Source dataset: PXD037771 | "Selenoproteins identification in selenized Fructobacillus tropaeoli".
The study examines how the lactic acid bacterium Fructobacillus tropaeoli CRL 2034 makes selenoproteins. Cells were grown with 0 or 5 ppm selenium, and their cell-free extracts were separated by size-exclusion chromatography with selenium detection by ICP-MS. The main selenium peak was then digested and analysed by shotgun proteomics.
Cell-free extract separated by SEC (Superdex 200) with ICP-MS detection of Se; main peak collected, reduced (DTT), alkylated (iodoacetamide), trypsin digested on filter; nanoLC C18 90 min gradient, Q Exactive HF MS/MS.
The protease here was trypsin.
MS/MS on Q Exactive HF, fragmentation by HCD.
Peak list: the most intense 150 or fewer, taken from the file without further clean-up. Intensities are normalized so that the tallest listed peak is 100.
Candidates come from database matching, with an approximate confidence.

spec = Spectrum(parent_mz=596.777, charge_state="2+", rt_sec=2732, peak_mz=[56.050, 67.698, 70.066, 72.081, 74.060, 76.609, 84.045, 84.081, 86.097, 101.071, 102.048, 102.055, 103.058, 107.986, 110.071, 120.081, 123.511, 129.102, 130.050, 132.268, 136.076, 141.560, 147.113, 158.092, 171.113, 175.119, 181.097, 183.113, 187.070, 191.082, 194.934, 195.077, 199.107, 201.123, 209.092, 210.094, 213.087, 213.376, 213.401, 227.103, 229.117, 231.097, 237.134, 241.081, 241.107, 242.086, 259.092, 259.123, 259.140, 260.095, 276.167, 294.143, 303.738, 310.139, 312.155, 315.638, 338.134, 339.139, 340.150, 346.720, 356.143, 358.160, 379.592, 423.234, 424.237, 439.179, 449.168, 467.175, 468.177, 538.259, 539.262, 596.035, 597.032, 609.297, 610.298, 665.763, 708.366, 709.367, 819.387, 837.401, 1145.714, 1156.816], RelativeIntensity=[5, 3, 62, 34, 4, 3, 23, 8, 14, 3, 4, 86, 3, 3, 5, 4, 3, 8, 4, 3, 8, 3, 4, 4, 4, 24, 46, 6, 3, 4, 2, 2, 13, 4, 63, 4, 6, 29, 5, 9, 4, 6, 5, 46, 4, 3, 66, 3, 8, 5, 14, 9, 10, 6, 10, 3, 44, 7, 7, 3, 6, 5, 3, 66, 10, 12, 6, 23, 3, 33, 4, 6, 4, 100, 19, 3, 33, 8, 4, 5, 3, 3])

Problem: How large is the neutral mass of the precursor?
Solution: The expression (m/z − 1.00728) × 2 evaluates to 1191.539 Da.

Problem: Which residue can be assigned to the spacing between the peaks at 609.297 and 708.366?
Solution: The match is valine (V): gap 99.069, residue mass 99.068.

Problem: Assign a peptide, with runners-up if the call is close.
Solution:
1. EPEEVADFTR (confidence 99%)

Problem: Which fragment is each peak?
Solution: 70.07 is immonium P; 72.08 is immonium V; 74.06 is immonium T; 84.05 is immonium E-H2O; 102.06 is a(1); 103.06 is a(1) iso1; 120.08 is immonium F; 158.09 is y(1)-NH3; 171.11 is int(VA); 175.12 is y(1); 187.07 is int(AD); 199.11 is a(2); 201.12 is int(EV-CO); 209.09 is b(2)-H2O; 210.09 is b(2)-H2O iso1; 227.10 is b(2); 229.12 is int(EV); 231.10 is int(EE-CO); 241.08 is int(EE-H2O); 242.09 is int(EE-H2O) iso1; 259.09 is int(EE); 259.14 is y(2)-NH3; 260.10 is int(EE) iso1; 276.17 is y(2); 338.13 is b(3)-H2O; 339.14 is b(3)-H2O iso1; 340.15 is int(EEV-H2O); 356.14 is b(3); 358.16 is int(EEV); 423.23 is y(3); 424.24 is y(3) iso1; 467.18 is b(4)-H2O; 468.18 is b(4)-H2O iso1; 538.26 is y(4); 539.26 is y(4) iso1; 609.30 is y(5); 610.30 is y(5) iso1; 708.37 is y(6); 709.37 is y(6) iso1; 819.39 is y(7)-H2O; 837.40 is y(7)

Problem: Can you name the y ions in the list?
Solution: y1, y2, y3, y4, y5, y6 and y7.

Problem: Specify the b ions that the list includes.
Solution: b2 and b3.

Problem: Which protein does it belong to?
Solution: Glutamate racemase (murI, A0A3F3GZ76), residues 48 to 57.

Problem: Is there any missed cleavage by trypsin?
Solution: Count: 0.